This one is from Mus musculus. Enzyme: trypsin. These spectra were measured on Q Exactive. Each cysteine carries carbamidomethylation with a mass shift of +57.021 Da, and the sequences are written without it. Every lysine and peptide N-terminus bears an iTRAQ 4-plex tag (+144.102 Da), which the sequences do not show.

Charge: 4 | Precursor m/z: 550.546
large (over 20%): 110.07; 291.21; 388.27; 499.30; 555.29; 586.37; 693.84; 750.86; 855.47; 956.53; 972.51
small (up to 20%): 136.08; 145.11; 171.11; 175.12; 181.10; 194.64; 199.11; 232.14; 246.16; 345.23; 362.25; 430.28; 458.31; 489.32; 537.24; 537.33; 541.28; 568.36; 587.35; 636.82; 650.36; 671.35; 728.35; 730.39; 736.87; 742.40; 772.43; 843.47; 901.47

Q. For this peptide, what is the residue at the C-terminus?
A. Lysine, i.e. K.

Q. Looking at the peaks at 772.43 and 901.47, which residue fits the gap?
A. Here the gap is 129.04, a match for glutamate (E) with its residue mass of 129.04.

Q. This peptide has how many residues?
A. The peptide has 17 residues.

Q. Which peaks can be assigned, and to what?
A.
291.21 y1
388.27 y2
194.64 y2++
489.32 y3
586.37 y4
232.14 b1
345.23 b2
458.31 b3
587.35 b4
772.43 b6
901.47 b7
972.51 b8
555.29 b9++
636.82 b10++
693.84 b11++
750.86 b12++
568.36 y4-H2O
171.11 PT-CO internal
181.10 PT-H2O internal
199.11 PT internal
110.07 immonium H
136.08 immonium Y
145.11 cleaved tag

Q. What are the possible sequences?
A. SLLEGQEAHYNNLPTPK (0.99)

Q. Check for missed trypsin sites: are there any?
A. It has none.

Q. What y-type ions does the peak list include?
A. y1, y2, y3 and y4.

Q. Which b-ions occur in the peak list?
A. b1, b2, b3, b4, b6, b7, b8, b9, b10, b11 and b12.

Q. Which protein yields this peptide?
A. Keratin, type I cytoskeletal 19 (Krt19, P19001), residues 385 to 401.